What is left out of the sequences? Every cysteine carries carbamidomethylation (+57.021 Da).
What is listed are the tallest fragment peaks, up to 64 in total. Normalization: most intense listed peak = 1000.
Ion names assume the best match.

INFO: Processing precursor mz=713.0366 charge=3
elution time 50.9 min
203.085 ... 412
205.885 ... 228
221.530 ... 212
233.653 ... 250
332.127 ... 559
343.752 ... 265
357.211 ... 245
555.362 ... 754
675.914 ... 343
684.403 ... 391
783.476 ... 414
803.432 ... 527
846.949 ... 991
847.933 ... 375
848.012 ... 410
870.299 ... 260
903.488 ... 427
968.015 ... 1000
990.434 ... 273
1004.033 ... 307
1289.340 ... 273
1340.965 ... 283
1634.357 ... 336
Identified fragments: 555.36 y5; 684.40 y6 +E; 783.48 y7 +V; 803.43 y15²⁺; 846.95 y16²⁺ +S; 903.49 y17²⁺ +I; 968.02 y18²⁺ +E; 203.09 b2 +MA; 332.13 b3 +E
Leading candidate: MAEISPALAAYDVVEPVALR with a sodium ion in place of a proton (+21.982 Da); the site is not settled - low, 40%; or anything else - low, 60%
Observed mass: 2136.088 Da

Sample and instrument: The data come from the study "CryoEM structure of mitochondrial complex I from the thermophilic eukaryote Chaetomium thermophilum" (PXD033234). This one is from Thermochaetoides thermophila. Sample details: material: purified mitochondrial complex I. Enzyme used for proteolysis: trypsin. Run on Orbitrap Fusion Lumos, fragmented with HCD.